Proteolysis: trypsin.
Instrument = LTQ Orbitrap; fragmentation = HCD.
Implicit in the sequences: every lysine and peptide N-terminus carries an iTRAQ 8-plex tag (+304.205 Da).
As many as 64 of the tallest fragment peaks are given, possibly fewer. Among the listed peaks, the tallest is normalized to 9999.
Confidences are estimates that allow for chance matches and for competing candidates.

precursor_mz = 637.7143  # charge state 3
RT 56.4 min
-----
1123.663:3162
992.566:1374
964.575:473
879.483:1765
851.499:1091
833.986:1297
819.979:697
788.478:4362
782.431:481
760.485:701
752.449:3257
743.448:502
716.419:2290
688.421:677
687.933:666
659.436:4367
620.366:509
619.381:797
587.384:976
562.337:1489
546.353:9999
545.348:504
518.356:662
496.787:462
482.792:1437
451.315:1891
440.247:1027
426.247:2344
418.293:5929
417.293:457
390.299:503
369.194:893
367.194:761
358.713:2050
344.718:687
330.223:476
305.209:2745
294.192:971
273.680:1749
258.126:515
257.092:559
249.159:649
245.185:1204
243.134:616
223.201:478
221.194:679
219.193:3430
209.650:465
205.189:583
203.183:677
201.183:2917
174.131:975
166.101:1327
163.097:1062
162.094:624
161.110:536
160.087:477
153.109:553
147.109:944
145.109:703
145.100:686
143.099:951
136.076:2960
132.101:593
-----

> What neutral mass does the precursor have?
Result 1910.121 Da; calc: (m/z − 1.00728) × 3.

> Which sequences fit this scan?
1. LQLEPGKEYLI: 99%

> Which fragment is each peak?
546.353 b2
418.293 b1
659.436 b3
788.478 b4
752.449 b8^2
1123.663 y7
136.076 immonium Y
305.209 whole tag
716.419 internal EPGK
879.483 internal PGKEY
562.337 y7^2
992.566 internal PGKEYL
833.986 b9^2
245.185 y2
587.384 internal PGK
760.485 a4
687.933 b7^2
518.356 a2
243.134 internal LE
132.101 y1
390.299 a1
743.448 b8-18^2
782.431 internal GKEY

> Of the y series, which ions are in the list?
y1, y2 and y7.

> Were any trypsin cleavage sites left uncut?
Cleavage did not occur after K7; the total is 1.

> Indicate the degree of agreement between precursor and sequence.
The m/z should be 637.7186 in theory, so the error is -6.7 ppm.